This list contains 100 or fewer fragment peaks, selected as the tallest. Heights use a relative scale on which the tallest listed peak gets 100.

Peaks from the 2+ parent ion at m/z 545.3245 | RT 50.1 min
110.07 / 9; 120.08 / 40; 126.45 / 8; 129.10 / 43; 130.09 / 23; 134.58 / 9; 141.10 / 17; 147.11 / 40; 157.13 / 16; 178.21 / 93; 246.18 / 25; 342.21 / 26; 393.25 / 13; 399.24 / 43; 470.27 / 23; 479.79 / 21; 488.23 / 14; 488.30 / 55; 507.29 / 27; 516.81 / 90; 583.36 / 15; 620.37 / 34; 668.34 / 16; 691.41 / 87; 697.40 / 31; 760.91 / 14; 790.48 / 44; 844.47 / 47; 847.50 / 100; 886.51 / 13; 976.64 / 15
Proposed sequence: K[GG]GVAINFVK
Match confidence: 0.99
Mods: a diglycine remnant of ubiquitin on K1 | Elemental formula: C50H84N14O13 | Monoisotopic mass: 1088.6342 Da | Share of listed intensity explained: 60% | Protein's organism: Homo sapiens | Residues the ladder does not order: none
Marked peaks: y1 = 147.11, y2 = 246.18, y3 = 393.25, y4 = 507.29, y5 = 620.37, y6 = 691.41, y7 = 790.48, y8 = 847.50, b3 = 399.24, b4 = 470.27, b5 = 583.36, b6 = 697.40, b7 = 844.47, y1-H2O = 129.10, y1-NH3 = 130.09, Imm-F = 120.08

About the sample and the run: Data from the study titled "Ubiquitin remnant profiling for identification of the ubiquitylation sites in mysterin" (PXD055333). Species of origin: Homo sapiens. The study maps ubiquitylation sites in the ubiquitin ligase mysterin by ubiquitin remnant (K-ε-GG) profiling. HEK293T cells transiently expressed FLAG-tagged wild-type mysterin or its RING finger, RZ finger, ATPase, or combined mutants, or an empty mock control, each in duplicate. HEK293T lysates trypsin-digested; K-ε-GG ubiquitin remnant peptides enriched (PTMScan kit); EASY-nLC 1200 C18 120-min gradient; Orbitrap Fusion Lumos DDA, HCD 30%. Experimental condition: strain: HEK293T; material: cells; genotype: mysterin RING finger and RZ finger mutant (H4014N/H4509A) overexpression; extract: K-ε-GG ubiquitin remnant peptide enrichment. Cleavage enzyme: trypsin. The instrument was Orbitrap Fusion Lumos, and the fragmentation method was HCD.